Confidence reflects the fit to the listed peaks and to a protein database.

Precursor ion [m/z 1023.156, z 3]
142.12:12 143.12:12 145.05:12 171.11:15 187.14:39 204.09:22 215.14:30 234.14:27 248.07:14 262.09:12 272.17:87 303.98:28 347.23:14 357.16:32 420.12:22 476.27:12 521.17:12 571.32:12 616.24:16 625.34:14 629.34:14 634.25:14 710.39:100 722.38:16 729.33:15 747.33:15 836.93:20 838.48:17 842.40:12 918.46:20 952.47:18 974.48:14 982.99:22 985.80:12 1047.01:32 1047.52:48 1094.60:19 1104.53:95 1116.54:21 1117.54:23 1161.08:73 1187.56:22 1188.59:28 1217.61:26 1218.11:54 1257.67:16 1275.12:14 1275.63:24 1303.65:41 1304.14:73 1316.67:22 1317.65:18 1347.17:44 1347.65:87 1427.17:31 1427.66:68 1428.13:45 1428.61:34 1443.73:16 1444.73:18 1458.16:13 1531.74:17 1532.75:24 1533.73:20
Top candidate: ITC[Carbamidomethyl]SGDLLDEQYTQWYQQKPGQGPVR
ID confidence: confident
Could also be: nothing close
PTMs: carbamidomethylation on C3
Theoretical neutral mass: 3066.4505 Da
Share of listed intensity explained: 60%
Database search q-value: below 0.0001
Protein match: Ig-like domain-containing protein (A0AAA9SGJ8)
Protein positions: 20-45
Taxon: Bos taurus
Order not fixed by the main ion series: I1-T2, E10-Q11, T13-Q14, P20-R26
Identified fragments:
142.12 12 ?
143.12 12 ?
145.05 12 ?
171.11 15 ?
187.14 39 a2
204.09 22 ?
215.14 30 b2
234.14 27 ?
248.07 14 internal C[Carbamidomethyl]S
262.09 12 internal TC[Carbamidomethyl]
272.17 87 ?
303.98 28 ?
347.23 14 ?
357.16 32 b3-H2O
420.12 22 internal C[Carbamidomethyl]SGD
476.27 12 ?
521.17 12 ?
571.32 12 ?
616.24 16 b6-H2O
625.34 14 ?
629.34 14 y11²⁺
634.25 14 b6
710.39 100 y7
722.38 16 y12²⁺
729.33 15 b7-H2O
747.33 15 b7
836.93 20 y14²⁺
838.48 17 y8
842.40 12 b8-H2O
918.46 20 y15²⁺
952.47 18 ?
974.48 14 ?
982.99 22 ?
985.80 12 ?
1047.01 32 y17²⁺
1047.52 48 y17²⁺ M+1
1094.60 19 y10
1104.53 95 y18²⁺
1116.54 21 ?
1117.54 23 ?
1161.08 73 y19²⁺
1187.56 22 ?
1188.59 28 ?
1217.61 26 y20²⁺
1218.11 54 y20²⁺ M+1
1257.67 16 y11
1275.12 14 y21²⁺
1275.63 24 y21²⁺ M+1
1303.65 41 y22²⁺
1304.14 73 y22²⁺ M+1
1316.67 22 ?
1317.65 18 ?
1347.17 44 y23²⁺
1347.65 87 ?
1427.17 31 y24²⁺
1427.66 68 y24²⁺ M+1
1428.13 45 ?
1428.61 34 ?
1443.73 16 y12
1444.73 18 y12 M+1
1458.16 13 ?
1531.74 17 ?
1532.75 24 ?
1533.73 20 ?

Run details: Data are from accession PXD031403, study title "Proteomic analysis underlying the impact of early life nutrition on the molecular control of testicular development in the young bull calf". The sample material stems from Bos taurus. Experimental condition: material: testes parenchyma. The digestion used trypsin. MS2 spectra: HCD, acquired on Q Exactive.